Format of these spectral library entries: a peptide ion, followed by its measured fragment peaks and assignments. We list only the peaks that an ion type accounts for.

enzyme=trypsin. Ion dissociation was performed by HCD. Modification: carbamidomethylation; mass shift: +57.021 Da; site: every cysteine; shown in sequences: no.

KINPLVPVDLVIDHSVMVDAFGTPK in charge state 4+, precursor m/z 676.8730
```text
[147.113, 0.11] <y1>
[169.134, 0.26] <internal VP-CO>
[197.128, 0.16] <internal VP>
[201.124, 0.14] <internal DL-CO>
[226.155, 0.10] <y2-H2O>
[229.119, 0.16] <internal DL>
[244.166, 0.63] <y2>
[310.213, 0.15] <internal PLV>
[312.155, 0.44] <internal PVD>
[325.188, 0.16] <internal INP>
[328.188, 0.15] <y3-NH3>
[356.229, 0.20] <b3>
[384.224, 0.15] <y4-H2O>
[424.256, 0.19] <internal NPLV>
[425.242, 0.17] <internal PVDL>
[453.284, 0.17] <b4>
[549.309, 0.15] <y5>
[566.367, 0.36] <b5>
[620.339, 0.24] <y6>
[637.436, 0.11] <a6>
[665.435, 1.00] <b6>
[702.328, 0.09] <y13++>
[735.367, 0.30] <y7>
[808.412, 0.11] <y15++>
[834.435, 0.18] <y8>
[913.469, 0.12] <y17-H2O++>
[922.460, 0.26] <y17++>
[965.479, 0.24] <y9>
[976.585, 0.24] <b9>
[1011.513, 0.10] <y19-H2O++>
[1020.533, 0.23] <y19++>
[1064.545, 0.16] <y10>
[1151.577, 0.19] <y11>
```
Certainty: secure, 99%

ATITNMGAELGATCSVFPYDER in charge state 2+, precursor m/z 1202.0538
```text
[175.119, 0.14] <y1>
[215.139, 0.04] <internal TI>
[216.098, 0.05] <internal TN>
[246.091, 0.04] <internal NM>
[268.167, 0.11] <b3-H2O>
[286.177, 0.03] <b3>
[304.162, 0.72] <y2>
[369.214, 0.06] <b4-H2O>
[387.227, 0.04] <b4>
[419.190, 0.08] <y3>
[483.258, 0.05] <b5-H2O>
[484.245, 0.05] <b5-NH3>
[614.297, 0.05] <b6-H2O>
[615.289, 0.06] <b6-NH3>
[632.309, 0.10] <b6>
[662.280, 0.07] <y5-NH3>
[672.307, 0.06] <b7-NH3>
[679.305, 1.00] <y5>
[689.334, 0.03] <b7>
[742.360, 0.05] <b8-H2O>
[743.348, 0.08] <b8-NH3>
[826.374, 0.53] <y6>
[871.404, 0.05] <b9-H2O>
[872.394, 0.05] <b9-NH3>
[889.408, 0.06] <b9>
[925.434, 0.06] <y7>
[984.474, 0.03] <b10-H2O>
[1012.469, 0.13] <y8>
[1172.511, 0.14] <y9>
[1273.552, 0.24] <y10>
[1344.589, 0.18] <y11>
[1401.614, 0.67] <y12>
[1496.685, 0.03] <y13-H2O>
[1514.695, 0.30] <y13>
[1625.721, 0.04] <y14-H2O>
[1643.742, 0.20] <y14>
[1644.748, 0.24] <y14 isotope>
[1714.788, 0.11] <y15>
[1771.802, 0.33] <y16>
[1772.803, 0.42] <y16 isotope>
[1902.836, 0.07] <y17>
[2016.887, 0.05] <y18>
```
Certainty: secure, 99%

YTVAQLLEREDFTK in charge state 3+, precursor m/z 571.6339
```text
[147.113, 0.93] <y1>
[237.123, 0.97] <a2>
[247.109, 0.63] <b2-H2O>
[248.161, 0.32] <y2>
[265.118, 0.52] <b2>
[299.172, 0.29] <internal VAQ>
[313.187, 0.13] <internal AQL>
[395.232, 0.28] <y3>
[639.842, 0.26] <y10++>
[640.339, 0.30] <y10++ isotope>
[675.357, 0.96] <y11++>
[675.857, 0.99] <y11++ isotope>
[724.888, 0.77] <y12++>
[725.395, 1.00] <y12++ isotope>
[775.415, 0.48] <y13++>
[775.913, 0.52] <y13++ isotope>
[924.434, 0.13] <y7>
[1037.541, 0.49] <y8>
[1150.605, 0.50] <y9>
```
Certainty: secure, 99%

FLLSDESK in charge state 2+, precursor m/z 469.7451
```text
[147.113, 0.07] <y1>
[173.128, 0.02] <internal LS-CO>
[175.072, 0.01] <internal SD-CO>
[199.071, 0.01] <internal ES-H2O>
[201.124, 0.03] <internal LS>
[203.066, 0.06] <internal SD>
[216.134, 0.05] <y2-H2O>
[217.082, 0.04] <internal ES>
[233.165, 1.00] <a2>
[234.145, 0.31] <y2>
[245.077, 0.06] <internal DE>
[261.160, 0.25] <b2>
[298.140, 0.04] <internal LSD-H2O>
[314.101, 0.01] <internal SDE-H2O>
[316.151, 0.05] <internal LSD>
[332.109, 0.12] <internal SDE>
[345.177, 0.18] <y3-H2O>
[363.187, 0.12] <y3>
[419.142, 0.04] <internal SDES>
[445.194, 0.06] <internal LSDE>
[460.207, 0.01] <y4-H2O>
[478.214, 0.13] <y4>
[547.240, 0.04] <y5-H2O>
[565.247, 0.44] <y5>
[660.322, 0.07] <y6-H2O>
[678.331, 0.99] <y6>
[773.408, 0.01] <y7-H2O>
[791.416, 0.20] <y7>
```
Certainty: secure, 99%

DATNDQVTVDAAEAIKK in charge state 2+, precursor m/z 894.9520
```text
[147.112, 0.04] <y1>
[159.076, 0.11] <a2>
[187.072, 0.19] <b2>
[216.097, 0.11] <internal TN>
[230.076, 0.04] <internal ND>
[244.092, 0.08] <internal DQ>
[270.107, 0.09] <b3-H2O>
[272.124, 0.04] <internal AAE>
[275.208, 0.24] <y2>
[288.118, 0.16] <b3>
[313.111, 0.04] <internal TND-H2O>
[331.123, 0.17] <internal TND>
[343.161, 0.09] <internal DQV>
[358.135, 0.14] <internal NDQ>
[384.149, 0.08] <b4-H2O>
[388.290, 0.11] <y3>
[402.162, 0.04] <b4>
[459.327, 0.17] <y4>
[499.179, 0.11] <b5-H2O>
[500.163, 0.04] <b5-NH3>
[517.185, 0.25] <b5>
[588.372, 0.08] <y5>
[627.235, 0.12] <b6-H2O>
[628.225, 0.15] <b6-NH3>
[645.250, 0.12] <b6>
[659.408, 0.09] <y6>
[726.305, 0.08] <b7-H2O>
[727.288, 0.10] <b7-NH3>
[730.445, 0.25] <y7>
[744.312, 0.08] <b7>
[793.415, 0.04] <y15-NH3++>
[845.477, 0.41] <y8>
[944.553, 0.19] <y9>
[1027.589, 0.03] <y10-H2O>
[1045.588, 1.00] <y10>
[1127.643, 0.04] <y11-NH3>
[1144.655, 0.44] <y11>
[1255.686, 0.10] <y12-NH3>
[1272.711, 0.13] <y12>
[1273.722, 0.15] <y12 isotope>
[1387.732, 0.14] <y13>
[1501.780, 0.08] <y14>
```
Certainty: secure, 99%